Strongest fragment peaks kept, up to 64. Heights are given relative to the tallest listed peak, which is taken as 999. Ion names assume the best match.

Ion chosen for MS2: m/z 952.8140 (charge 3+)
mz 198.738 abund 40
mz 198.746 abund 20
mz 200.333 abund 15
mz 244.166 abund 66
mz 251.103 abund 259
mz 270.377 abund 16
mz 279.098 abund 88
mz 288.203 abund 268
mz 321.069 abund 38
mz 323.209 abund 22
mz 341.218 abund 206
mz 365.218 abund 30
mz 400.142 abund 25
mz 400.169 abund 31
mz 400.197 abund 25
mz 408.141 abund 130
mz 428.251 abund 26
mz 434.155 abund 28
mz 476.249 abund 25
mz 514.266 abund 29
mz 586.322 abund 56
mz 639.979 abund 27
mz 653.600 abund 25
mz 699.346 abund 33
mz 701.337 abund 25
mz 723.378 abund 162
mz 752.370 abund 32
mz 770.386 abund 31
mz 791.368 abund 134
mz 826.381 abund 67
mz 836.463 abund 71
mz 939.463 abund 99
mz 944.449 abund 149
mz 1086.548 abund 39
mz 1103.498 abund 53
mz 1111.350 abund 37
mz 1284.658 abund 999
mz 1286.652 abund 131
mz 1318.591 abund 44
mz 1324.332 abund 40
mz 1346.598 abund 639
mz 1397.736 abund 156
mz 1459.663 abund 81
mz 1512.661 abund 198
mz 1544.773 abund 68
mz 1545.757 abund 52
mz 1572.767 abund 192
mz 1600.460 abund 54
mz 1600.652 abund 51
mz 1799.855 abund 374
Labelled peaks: 244.166 (y2) | 341.218 (y3) | 428.251 (y4) | 586.322 (y6) | 723.378 (y7) | 836.463 (y8) | 1284.658 (y12) | 1397.736 (y13) | 279.098 (b2) | 408.141 (b3) | 791.368 (b6) | 1346.598 (b11) | 1572.767 (b13) | 323.209 (y3-H2O) | 251.103 (a2) | 1544.773 (a13) | 699.346 (PTSYLH internal)
ID: DYEINRPTNNEILPTSYLHASSPPK
ID confidence: 99%
Other candidates: none found
Mods: none | Monoisotopic mass: 2855.4090 Da | Mass error: +3.9 ppm | Matched intensity: 60% | Precursor neutral mass: 2855.420 Da

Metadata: The sample material stems from Schistosoma mansoni. Experimental condition: material: esophageal fragment; time: adult, 45 days after mouse infection. Digestion of the proteins employed trypsin.